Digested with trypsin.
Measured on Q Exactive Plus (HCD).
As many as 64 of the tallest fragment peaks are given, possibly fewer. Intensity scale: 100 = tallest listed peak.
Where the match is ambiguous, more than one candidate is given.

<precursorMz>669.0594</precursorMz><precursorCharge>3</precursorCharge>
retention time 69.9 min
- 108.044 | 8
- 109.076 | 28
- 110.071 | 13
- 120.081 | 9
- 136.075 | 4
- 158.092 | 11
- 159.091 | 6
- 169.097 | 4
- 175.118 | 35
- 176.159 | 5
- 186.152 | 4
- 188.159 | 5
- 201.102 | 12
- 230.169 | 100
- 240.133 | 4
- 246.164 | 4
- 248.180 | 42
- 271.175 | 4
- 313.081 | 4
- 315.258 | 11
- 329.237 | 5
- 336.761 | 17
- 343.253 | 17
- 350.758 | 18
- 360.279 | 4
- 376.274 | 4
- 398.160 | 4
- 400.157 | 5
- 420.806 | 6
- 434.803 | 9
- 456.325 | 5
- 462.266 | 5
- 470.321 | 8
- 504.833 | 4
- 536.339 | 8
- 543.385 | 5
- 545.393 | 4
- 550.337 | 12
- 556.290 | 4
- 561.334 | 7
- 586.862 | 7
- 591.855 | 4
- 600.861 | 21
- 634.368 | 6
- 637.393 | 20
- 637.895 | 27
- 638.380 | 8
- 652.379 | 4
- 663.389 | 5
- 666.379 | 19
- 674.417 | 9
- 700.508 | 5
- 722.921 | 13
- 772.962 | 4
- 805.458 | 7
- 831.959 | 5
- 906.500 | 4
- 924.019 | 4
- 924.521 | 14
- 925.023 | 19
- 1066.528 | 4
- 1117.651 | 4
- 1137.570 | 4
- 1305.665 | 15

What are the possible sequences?
1. [+229.1629]-LK[+229.1629]PAAC[+57.0215]TMLVSSLR, almost certain, 99%

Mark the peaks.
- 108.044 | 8 [unknown]
- 109.076 | 28 [unknown]
- 110.071 | 13 [unknown]
- 120.081 | 9 [unknown]
- 136.075 | 4 [unknown]
- 158.092 | 11 [y1-NH3]
- 159.091 | 6 [unknown]
- 169.097 | 4 [unknown]
- 175.118 | 35 [y1]
- 176.159 | 5 [unknown]
- 186.152 | 4 [unknown]
- 188.159 | 5 [unknown]
- 201.102 | 12 [unknown]
- 230.169 | 100 [cleaved tag]
- 240.133 | 4 [int(PAA)]
- 246.164 | 4 [unknown]
- 248.180 | 42 [unknown]
- 271.175 | 4 [y2-NH3]
- 313.081 | 4 [unknown]
- 315.258 | 11 [a1]
- 329.237 | 5 [unknown]
- 336.761 | 17 [unknown]
- 343.253 | 17 [b1]
- 350.758 | 18 [b2++]
- 360.279 | 4 [unknown]
- 376.274 | 4 [unknown]
- 398.160 | 4 [unknown]
- 400.157 | 5 [unknown]
- 420.806 | 6 [unknown]
- 434.803 | 9 [b4++]
- 456.325 | 5 [unknown]
- 462.266 | 5 [y4]
- 470.321 | 8 [b5++]
- 504.833 | 4 [unknown]
- 536.339 | 8 [unknown]
- 543.385 | 5 [unknown]
- 545.393 | 4 [unknown]
- 550.337 | 12 [b6++]
- 556.290 | 4 [unknown]
- 561.334 | 7 [y5]
- 586.862 | 7 [unknown]
- 591.855 | 4 [b7-H2O++]
- 600.861 | 21 [b7++]
- 634.368 | 6 [unknown]
- 637.393 | 20 [unknown]
- 637.895 | 27 [unknown]
- 638.380 | 8 [unknown]
- 652.379 | 4 [unknown]
- 663.389 | 5 [precursor-NH3+++]
- 666.379 | 19 [b8++]
- 674.417 | 9 [y6]
- 700.508 | 5 [b2]
- 722.921 | 13 [b9++]
- 772.962 | 4 [unknown]
- 805.458 | 7 [y7]
- 831.959 | 5 [y13++]
- 906.500 | 4 [y8]
- 924.019 | 4 [unknown]
- 924.521 | 14 [unknown]
- 925.023 | 19 [unknown]
- 1066.528 | 4 [y9]
- 1117.651 | 4 [unknown]
- 1137.570 | 4 [y10]
- 1305.665 | 15 [y12]

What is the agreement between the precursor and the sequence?
Against the calculated m/z of 669.0616, the error is -3.3 ppm.

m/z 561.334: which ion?
For m/z 561.334, the assignment is y5: the last 5 residues (VSSLR), charge 1+.

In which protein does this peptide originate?
Pyruvate carboxylase, mitochondrial (Pc, Q05920), residues 747 to 760; number of other genes with the same peptide: 1.